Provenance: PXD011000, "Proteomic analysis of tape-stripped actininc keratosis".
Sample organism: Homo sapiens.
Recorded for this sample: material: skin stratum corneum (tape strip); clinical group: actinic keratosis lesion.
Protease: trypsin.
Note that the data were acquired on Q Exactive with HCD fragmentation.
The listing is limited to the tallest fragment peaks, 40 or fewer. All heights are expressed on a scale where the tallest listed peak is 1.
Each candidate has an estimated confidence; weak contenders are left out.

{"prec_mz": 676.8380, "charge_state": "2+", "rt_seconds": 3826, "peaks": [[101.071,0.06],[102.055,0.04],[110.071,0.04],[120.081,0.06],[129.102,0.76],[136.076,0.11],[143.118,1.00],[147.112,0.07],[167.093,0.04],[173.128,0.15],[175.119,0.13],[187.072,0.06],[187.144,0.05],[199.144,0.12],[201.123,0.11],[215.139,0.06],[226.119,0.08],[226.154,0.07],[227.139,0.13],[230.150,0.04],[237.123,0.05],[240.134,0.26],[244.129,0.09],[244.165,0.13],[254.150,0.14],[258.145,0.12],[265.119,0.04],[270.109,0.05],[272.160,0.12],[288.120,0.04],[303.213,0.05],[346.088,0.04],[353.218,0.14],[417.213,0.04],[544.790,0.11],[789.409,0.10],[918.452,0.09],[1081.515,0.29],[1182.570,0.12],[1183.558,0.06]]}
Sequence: [+57.0215]-LTYEIEDEKR
ID confidence: 0.80
Could also be: none of these (prob. 0.20)
Observed mass: 1351.661 Da
Ion assignments: Imm-E at 102.055, Imm-Y at 136.076, a_1 at 143.118, y_1 at 175.119, EK-CO internal at 230.150, TY-CO internal at 237.123, EK-H2O internal at 240.134, a_2 at 244.165, b_2-H2O at 254.150, EK internal at 258.145, TY internal at 265.119, b_2 at 272.160, y_2 at 303.213, b_3-H2O at 417.213, y_6 at 789.409, y_7 at 918.452, y_8 at 1081.515, y_9 at 1182.570